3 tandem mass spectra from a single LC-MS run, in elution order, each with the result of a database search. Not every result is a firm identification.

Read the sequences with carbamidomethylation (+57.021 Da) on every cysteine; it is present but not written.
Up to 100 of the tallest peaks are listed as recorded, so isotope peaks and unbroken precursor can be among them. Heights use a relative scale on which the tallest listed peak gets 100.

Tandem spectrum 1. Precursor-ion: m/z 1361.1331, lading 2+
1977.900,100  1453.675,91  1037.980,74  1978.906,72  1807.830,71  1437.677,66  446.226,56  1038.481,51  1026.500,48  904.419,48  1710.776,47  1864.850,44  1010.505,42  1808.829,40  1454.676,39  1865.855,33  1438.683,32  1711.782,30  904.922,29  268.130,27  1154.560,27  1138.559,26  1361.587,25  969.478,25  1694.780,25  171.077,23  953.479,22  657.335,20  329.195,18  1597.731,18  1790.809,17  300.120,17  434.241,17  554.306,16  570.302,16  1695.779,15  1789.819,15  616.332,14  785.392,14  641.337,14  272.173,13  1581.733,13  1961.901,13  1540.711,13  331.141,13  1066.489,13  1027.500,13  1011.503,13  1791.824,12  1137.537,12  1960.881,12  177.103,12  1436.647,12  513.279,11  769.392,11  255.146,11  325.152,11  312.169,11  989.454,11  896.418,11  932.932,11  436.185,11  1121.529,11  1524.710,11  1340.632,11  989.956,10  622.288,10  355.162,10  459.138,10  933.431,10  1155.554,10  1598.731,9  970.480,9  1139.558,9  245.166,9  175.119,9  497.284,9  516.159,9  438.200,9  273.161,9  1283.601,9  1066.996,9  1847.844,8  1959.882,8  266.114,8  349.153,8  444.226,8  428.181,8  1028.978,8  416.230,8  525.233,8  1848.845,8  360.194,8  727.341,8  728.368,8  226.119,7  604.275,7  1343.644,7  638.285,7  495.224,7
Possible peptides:
1. GFSGLQGPP[Oxidation]GPP[Oxidation]GSP[Oxidation]GEQGPSGASGP[Oxidation]AGPR	70%
Labelled peaks:
171.077: P[Oxidation]G internal
175.119: y1
177.103: a2
226.119: AGP internal
255.146: y2-17
268.130: GPP[Oxidation] internal
272.173: y2
300.120: P[Oxidation]GE internal
312.169: y3-17
325.152: GPP[Oxidation]G internal
329.195: y3
331.141: b4-18
349.153: b4
355.162: PP[Oxidation]GS internal
428.181: P[Oxidation]GEQ internal
438.200: P[Oxidation]GPP[Oxidation]G internal
444.226: b5-18
513.279: y5
525.233: P[Oxidation]GPP[Oxidation]GS internal
570.302: y6
657.335: y7
727.341: y16^2
728.368: y8
785.392: y9
904.419: y20^2
904.922: y20^2 13C
932.932: y21^2
933.431: y21^2 13C
969.478: y11
970.480: y11 13C
989.454: y22^2
989.956: y22^2 13C
1026.500: y12
1027.500: y12 13C
1028.978: y23-18^2
1037.980: y23^2
1038.481: y23^2 13C
1066.489: y24^2
1066.996: y24^2 13C
1137.537: y13-17
1154.560: y13
1155.554: y13 13C
1283.601: y14
1340.632: y15
1436.647: y16-17
1453.675: y16
1454.676: y16 13C
1540.711: y17
1597.731: y18
1598.731: y18 13C
1710.776: y19
1711.782: y19 13C
1789.819: y20-18
1790.809: y20-18 13C
1791.824: y20-18 13C2
1807.830: y20
1808.829: y20 13C
1864.850: y21
1865.855: y21 13C
1959.882: y22-18
1960.881: y22-17
1961.901: y22-17 13C
1977.900: y22
1978.906: y22 13C

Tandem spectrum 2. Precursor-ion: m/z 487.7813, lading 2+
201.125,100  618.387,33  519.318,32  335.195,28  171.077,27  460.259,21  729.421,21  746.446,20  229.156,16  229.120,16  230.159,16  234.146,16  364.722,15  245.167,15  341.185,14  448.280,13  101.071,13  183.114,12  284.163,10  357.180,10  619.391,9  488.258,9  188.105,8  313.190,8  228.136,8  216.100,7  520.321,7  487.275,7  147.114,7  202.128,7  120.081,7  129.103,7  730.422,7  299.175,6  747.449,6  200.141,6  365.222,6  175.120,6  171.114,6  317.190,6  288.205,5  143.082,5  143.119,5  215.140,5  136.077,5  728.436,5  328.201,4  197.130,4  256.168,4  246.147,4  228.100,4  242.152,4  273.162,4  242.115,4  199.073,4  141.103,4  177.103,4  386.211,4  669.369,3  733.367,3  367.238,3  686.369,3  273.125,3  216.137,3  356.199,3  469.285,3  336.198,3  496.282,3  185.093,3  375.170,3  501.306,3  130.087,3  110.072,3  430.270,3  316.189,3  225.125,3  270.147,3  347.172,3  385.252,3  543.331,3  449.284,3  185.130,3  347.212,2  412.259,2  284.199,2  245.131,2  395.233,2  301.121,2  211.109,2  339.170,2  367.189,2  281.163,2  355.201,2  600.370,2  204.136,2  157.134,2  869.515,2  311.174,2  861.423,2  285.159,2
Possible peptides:
1. N[Deamidated]LQVALTSK	98%
Elemental formula: C42H75N11O15
Protein match: Collagen alpha-3(VI) chain (COL6A3, P12111)
Position in protein: 2475-2483
Labelled peaks:
101.071: imm(Q)
129.103: y1-18
130.087: y1-17
143.119: VA-28 internal
147.114: y1
157.134: AL-28 internal
171.114: VA internal
185.130: AL internal
197.130: LT-18 internal
200.141: QV-28 internal
201.125: a2
202.128: a2 13C
211.109: b2-18
215.140: LT internal
216.137: y2-18
228.136: QV internal
229.120: b2
234.146: y2
242.152: LQ internal
284.199: VAL internal
299.175: QVA internal
335.195: y3
336.198: y3 13C
339.170: b3-18
357.180: b3
364.722: y7-18^2
365.222: y7-18^2 13C
412.259: LQVA internal
430.270: y8^2
448.280: y4
449.284: y4 13C
501.306: y5-18
519.318: y5
520.321: y5 13C
600.370: y6-18
618.387: y6
619.391: y6 13C
728.436: y7-18
729.421: y7-17
730.422: y7-17 13C
746.446: y7
747.449: y7 13C

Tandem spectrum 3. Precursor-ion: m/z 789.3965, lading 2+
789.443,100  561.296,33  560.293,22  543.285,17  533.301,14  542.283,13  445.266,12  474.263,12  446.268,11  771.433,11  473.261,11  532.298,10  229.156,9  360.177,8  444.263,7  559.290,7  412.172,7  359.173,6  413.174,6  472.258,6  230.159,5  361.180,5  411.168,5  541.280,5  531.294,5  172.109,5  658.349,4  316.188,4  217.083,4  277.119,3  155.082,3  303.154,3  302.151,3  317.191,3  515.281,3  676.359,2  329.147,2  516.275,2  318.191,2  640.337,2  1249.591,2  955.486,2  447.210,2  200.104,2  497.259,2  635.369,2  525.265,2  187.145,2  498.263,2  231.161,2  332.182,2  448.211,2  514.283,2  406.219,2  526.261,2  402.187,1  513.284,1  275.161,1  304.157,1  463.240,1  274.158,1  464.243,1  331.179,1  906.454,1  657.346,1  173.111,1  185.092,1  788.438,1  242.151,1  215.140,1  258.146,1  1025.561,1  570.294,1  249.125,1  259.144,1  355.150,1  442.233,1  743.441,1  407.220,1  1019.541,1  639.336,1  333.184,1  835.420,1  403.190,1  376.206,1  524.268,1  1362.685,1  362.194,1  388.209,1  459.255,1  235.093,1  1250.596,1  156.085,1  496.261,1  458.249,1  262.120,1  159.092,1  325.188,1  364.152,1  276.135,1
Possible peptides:
1. AQELQQTGVLGAFES	90%
Elemental formula: C68H108N18O25
Protein match: Laminin subunit beta-2 (LAMB2, P55268)
Position in protein: 1215-1229
Cleavage: one end was not made by the enzyme
Labelled peaks:
172.109: a2
173.111: a2 13C
200.104: b2
217.083: y2-18
235.093: y2
329.147: b3
364.152: y3-18
442.233: b4
570.294: b5
955.486: b9

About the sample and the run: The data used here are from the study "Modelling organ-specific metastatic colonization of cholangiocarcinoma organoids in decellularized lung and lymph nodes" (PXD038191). The sample was taken from Homo sapiens. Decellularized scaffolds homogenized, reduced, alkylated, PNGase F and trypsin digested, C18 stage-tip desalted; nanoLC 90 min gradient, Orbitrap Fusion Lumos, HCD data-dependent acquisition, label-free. The sample: material: decellularized lung tissue. The enzyme used for digestion was trypsin. Mass spectrometer Orbitrap Fusion Lumos, fragmentation HCD.